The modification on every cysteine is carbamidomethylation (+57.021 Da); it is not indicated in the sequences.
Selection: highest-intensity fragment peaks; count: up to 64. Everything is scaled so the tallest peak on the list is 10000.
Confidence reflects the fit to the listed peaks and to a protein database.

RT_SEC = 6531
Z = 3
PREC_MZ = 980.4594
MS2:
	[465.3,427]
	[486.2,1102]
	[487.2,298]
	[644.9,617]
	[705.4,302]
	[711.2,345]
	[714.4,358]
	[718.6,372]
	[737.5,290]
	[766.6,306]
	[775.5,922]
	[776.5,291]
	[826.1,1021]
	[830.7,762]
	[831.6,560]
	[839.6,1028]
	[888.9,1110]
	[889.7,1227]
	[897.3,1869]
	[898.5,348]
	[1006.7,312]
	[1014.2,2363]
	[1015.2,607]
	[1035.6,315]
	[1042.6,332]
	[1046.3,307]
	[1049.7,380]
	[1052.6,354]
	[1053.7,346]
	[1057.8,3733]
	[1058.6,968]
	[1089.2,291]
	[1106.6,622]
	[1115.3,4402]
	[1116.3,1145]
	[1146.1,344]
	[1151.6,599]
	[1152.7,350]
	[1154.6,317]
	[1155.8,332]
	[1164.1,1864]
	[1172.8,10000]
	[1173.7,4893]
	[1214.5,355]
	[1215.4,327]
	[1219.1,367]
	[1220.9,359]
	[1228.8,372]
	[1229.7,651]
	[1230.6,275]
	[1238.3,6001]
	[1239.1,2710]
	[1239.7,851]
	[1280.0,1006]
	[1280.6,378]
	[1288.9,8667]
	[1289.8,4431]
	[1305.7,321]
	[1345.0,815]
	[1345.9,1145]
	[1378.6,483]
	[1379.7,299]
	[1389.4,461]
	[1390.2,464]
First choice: YSITMDDSYSVQNFHVQSLTHPNQK (0.99)
Formula: C128H191N35O43S | Theoretical neutral mass: 2938.3556 Da | Share of listed intensity explained: 58% | Bonds covered: 13 of 24 | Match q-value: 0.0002 | Precursor neutral mass: 2938.356 Da | Stretches of unproven order: Y1-S2, I3-T4, Y9-S10, F14-H15, Q17-H21, P22-K25
Explained peaks:
  465.3 b4
  486.2 y4
  487.2 y4 13C
  711.2 b6
  718.6 y12²⁺
  775.5 y13²⁺
  839.6 y14²⁺
  888.9 y15²⁺
  897.3 y23³⁺
  1014.2 y17²⁺
  1035.6 y9-NH3
  1052.6 y9
  1057.8 y18²⁺
  1115.3 y19²⁺
  1151.6 y10
  1152.7 y10 13C
  1172.8 y20²⁺
  1238.3 y21²⁺
  1280.0 y22-H2O²⁺ or y22-NH3²⁺
  1288.9 y22²⁺ or y11
  1345.0 y23²⁺

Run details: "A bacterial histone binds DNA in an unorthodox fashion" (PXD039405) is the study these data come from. Experimental condition: organism: Bdellovibrio bacteriovorus; material: cells; extract: sucrose gradient top fraction (soluble cytosolic proteins); method: LTQ Orbitrap Velos, CID, 120 min stepped gradient. Proteolysis: trypsin. Tandem mass spectra were obtained by CID. Fragment tolerance: 0.5 m/z.